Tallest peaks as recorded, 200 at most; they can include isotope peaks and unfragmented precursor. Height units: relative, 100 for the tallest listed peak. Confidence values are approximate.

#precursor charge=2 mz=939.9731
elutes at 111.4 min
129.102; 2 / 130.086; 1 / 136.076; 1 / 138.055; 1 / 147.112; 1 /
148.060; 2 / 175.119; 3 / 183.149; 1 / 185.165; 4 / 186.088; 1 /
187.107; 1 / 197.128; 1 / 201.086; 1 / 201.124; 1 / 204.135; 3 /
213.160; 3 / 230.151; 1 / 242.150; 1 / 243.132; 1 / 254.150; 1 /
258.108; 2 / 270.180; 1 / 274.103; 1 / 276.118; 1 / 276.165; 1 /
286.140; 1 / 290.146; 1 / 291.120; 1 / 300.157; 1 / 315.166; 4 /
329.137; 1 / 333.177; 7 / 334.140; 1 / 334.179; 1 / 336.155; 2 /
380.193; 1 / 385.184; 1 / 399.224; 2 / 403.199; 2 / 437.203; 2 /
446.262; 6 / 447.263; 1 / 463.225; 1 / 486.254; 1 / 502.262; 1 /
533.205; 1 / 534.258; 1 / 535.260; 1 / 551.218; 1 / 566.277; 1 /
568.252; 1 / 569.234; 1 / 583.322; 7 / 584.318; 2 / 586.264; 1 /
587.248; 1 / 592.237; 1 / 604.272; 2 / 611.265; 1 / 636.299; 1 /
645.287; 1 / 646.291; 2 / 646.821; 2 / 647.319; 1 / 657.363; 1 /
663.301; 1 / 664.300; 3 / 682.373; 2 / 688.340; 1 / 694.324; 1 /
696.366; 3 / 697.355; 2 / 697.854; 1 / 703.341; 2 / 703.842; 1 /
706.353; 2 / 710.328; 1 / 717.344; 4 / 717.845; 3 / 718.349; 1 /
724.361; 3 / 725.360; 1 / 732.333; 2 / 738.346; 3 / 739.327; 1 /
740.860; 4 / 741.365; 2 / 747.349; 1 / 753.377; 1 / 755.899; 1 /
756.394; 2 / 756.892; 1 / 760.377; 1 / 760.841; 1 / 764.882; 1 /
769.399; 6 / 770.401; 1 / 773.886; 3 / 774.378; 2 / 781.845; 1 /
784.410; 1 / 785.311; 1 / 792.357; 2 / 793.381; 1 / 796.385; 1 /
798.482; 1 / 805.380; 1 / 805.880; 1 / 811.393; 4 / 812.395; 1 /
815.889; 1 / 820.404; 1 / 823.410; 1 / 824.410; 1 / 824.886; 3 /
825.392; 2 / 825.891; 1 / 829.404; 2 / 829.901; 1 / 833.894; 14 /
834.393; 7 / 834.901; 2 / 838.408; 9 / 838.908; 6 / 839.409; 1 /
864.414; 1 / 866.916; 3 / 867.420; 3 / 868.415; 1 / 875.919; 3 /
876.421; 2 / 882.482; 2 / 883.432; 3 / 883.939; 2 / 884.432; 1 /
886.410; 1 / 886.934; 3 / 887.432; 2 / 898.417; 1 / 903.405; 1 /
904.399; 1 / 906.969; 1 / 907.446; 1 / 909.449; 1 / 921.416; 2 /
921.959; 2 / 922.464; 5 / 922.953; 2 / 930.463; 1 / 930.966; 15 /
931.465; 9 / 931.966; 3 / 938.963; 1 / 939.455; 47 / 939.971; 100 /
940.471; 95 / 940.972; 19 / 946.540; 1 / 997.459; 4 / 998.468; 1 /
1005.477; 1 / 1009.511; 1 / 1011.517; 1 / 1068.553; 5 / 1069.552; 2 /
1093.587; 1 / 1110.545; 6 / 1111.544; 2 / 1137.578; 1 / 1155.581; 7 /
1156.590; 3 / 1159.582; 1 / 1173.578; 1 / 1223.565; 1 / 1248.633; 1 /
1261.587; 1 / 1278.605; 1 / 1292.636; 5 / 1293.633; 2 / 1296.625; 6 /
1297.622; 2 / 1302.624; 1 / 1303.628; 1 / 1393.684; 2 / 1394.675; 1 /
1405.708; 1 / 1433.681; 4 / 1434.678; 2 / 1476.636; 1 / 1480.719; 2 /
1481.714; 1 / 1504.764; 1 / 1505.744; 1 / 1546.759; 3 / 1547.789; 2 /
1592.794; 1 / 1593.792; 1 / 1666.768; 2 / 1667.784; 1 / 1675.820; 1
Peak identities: y1-H2O at 129.102 | y1-NH3 at 130.086 | y1 at 147.112 | a2 at 185.165 | y2-NH3 at 187.107 | y2 at 204.135 | b2 at 213.160 | internal EI at 243.132 | b3 at 270.180 | internal GES at 274.103 | internal VGE at 286.140 | internal GEI at 300.157 | y3-H2O at 315.166 | y3 at 333.177 | y3 13C at 334.179 | internal HLE at 380.193 | b4 at 399.224 | y4 at 446.262 | y4 13C at 447.263 | b5 at 486.254 | internal EIWH at 566.277 | y5 at 583.322 | y5 13C at 584.318 | y11²⁺ at 646.821 | y11²⁺ 13C at 647.319 | y12-H2O²⁺ at 688.340 | a7 at 696.366 | y12²⁺ at 697.355 | y12²⁺ 13C at 697.854 | b7-H2O at 706.353 | b13²⁺ at 717.344 | b13²⁺ 13C at 717.845 | b13²⁺ 13C2 at 718.349 | b7 at 724.361 | b7 13C at 725.360 | y13²⁺ at 740.860 | y13²⁺ 13C at 741.365 | b14-H2O²⁺ at 764.882 | y6 at 769.399 | y6 13C at 770.401 | b14²⁺ at 773.886 | b14²⁺ 13C at 774.378 | b8-H2O at 793.381 | y14-H2O²⁺ at 796.385 | y14²⁺ at 805.380 | y14²⁺ 13C at 805.880 | b8 at 811.393 | b8 13C at 812.395 | y15-H2O²⁺ at 824.886 | y15-H2O²⁺ 13C at 825.392 | y15-H2O²⁺ 13C2 at 825.891 | b15-H2O²⁺ at 829.404 | b15-H2O²⁺ 13C at 829.901 | y15²⁺ at 833.894 | y15²⁺ 13C at 834.393 | y15²⁺ 13C2 at 834.901 | b15²⁺ at 838.408 | b15²⁺ 13C at 838.908 | b15²⁺ 13C2 at 839.409 | b16²⁺ at 866.916 | b16²⁺ 13C at 867.420 | y7 at 882.482 | y16²⁺ at 883.432 | y16²⁺ 13C at 883.939 | y16²⁺ 13C2 at 884.432 | prec-H2O²⁺ at 930.966 | prec-H2O²⁺ 13C at 931.465 | prec-H2O²⁺ 13C2 at 931.966 | prec²⁺ at 939.971 | prec²⁺ 13C at 940.471 | prec²⁺ 13C2 at 940.972 | b10 at 997.459 | b10 13C at 998.468 | y8 at 1011.517 | y9 at 1068.553 | y9 13C at 1069.552 | b11 at 1110.545 | b11 13C at 1111.544 | y10-H2O at 1137.578 | y10 at 1155.581 | y10 13C at 1156.590 | b12-H2O at 1278.605 | y11 at 1292.636 | y11 13C at 1293.633 | b12 at 1296.625 | b12 13C at 1297.622 | y12 at 1393.684 | y12 13C at 1394.675 | b13 at 1433.681 | b13 13C at 1434.678 | y13 at 1480.719 | y13 13C at 1481.714 | b14 at 1546.759 | y15 at 1666.768 | y15 13C at 1667.784 | b15 at 1675.820
Suggested sequence: LVGESTHSGEIWHLEGK
ID confidence: 99%
Mods: none
Elemental formula: C83H127N23O27
Mass error: +2.4 ppm
Bond coverage: 16 of 16
Measured neutral mass: 1877.932 Da
Residues whose order the peaks leave open: none

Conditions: Digestion was done with trypsin. Mass spectrometer: Q Exactive. Fragmentation method: HCD.